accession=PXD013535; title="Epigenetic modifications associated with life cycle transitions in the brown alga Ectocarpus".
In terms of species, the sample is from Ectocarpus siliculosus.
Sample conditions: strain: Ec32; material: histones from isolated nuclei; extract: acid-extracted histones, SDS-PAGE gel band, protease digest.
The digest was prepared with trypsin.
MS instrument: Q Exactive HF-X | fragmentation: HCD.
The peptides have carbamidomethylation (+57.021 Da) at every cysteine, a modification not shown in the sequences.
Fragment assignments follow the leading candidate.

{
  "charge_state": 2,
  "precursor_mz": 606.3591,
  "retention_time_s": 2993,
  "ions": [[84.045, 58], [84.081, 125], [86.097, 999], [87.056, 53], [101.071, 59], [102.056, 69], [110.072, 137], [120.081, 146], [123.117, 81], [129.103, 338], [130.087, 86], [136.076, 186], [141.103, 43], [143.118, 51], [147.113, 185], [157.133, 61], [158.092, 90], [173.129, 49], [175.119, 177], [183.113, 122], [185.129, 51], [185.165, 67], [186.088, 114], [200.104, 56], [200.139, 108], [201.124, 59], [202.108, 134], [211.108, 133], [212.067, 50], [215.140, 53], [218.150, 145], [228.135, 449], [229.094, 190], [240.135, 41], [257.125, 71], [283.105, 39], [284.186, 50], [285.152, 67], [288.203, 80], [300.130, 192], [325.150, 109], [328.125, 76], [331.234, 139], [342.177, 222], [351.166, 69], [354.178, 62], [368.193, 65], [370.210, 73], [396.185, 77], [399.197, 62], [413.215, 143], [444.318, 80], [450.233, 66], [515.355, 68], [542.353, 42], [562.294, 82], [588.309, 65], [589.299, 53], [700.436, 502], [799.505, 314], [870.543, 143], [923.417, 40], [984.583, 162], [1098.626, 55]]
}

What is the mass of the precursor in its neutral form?
1210.704 Da. Working: subtract the proton mass 1.00728 from the m/z, then multiply by 2.

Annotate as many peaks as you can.
mz,ion
84.045,imm. Q-NH3
84.081,imm. K-NH3
86.097,imm. L/I
87.056,imm. N
101.071,imm. Q
129.103,y(1)-H2O
130.087,y(1)-NH3
147.113,y(1)
157.133,int(AL-CO)
158.092,int(NA-CO)
185.129,int(AL)
186.088,int(NA)
200.104,int(QA)
200.139,a(2)
201.124,y(2)-NH3
211.108,b(2)-NH3
218.150,y(2)
228.135,b(2)
229.094,int(NN)
257.125,int(GQA)
300.130,int(NNA)
325.150,b(3)-NH3
331.234,y(3)
342.177,b(3)
370.210,int(GQAL)
396.185,b(4)-NH3
399.197,int(NNAV)
413.215,b(4)
444.318,y(4)
515.355,y(5)
700.436,y(7)
799.505,y(8)
870.543,y(9)
984.583,y(10)
1098.626,y(11)

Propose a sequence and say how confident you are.
* INNAVGQALLAK (confidence 99%)

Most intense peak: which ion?
The peak at m/z 86.097 is imm. L/I: the immonium ion of leucine or isoleucine.